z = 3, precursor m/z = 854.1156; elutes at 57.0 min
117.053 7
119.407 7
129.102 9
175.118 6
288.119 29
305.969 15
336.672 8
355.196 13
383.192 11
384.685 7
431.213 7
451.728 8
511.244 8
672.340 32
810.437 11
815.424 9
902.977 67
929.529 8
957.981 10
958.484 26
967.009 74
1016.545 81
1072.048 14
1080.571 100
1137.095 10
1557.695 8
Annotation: 175.118 -> y1, 288.119 -> b3, 336.672 -> y7++, 355.196 -> LPGS internal, 383.192 -> b4-H2O, 511.244 -> b5-H2O, 672.340 -> y7, 810.437 -> y15++, 902.977 -> y17++, 958.484 -> y18-NH3++, 967.009 -> y18++, 1016.545 -> y19++, 1072.048 -> y20-NH3++, 1080.571 -> y20++, 1137.095 -> y21++
Likeliest peptide: EGTIQVQGQALFFREALPGSGQAR [90%]
Modifications: none | Formula: C112H178N34O35 | Calculated mass: 2559.3194 Da | Explained intensity: 84% | Backbone bonds with an ion: 8 of 23 | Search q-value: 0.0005 | From protein: Putative protein-lysine deacylase ABHD14B (ABHD14B, Q96IU4) | Neutral mass: 2559.325 Da | Residues whose order the peaks leave open: E1-T3, G8-Q9, A10-L17, P18-A23

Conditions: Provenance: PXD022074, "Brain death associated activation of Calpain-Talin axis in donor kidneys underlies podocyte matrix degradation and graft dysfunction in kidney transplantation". The specimen is from Homo sapiens. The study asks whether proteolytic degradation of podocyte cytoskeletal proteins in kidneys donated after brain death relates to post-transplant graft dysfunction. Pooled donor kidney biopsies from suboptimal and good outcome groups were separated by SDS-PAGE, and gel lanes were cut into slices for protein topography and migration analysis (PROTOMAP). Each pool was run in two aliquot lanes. Proteins were cut into peptides with trypsin. The experiment used Q Exactive HF as its mass spectrometer.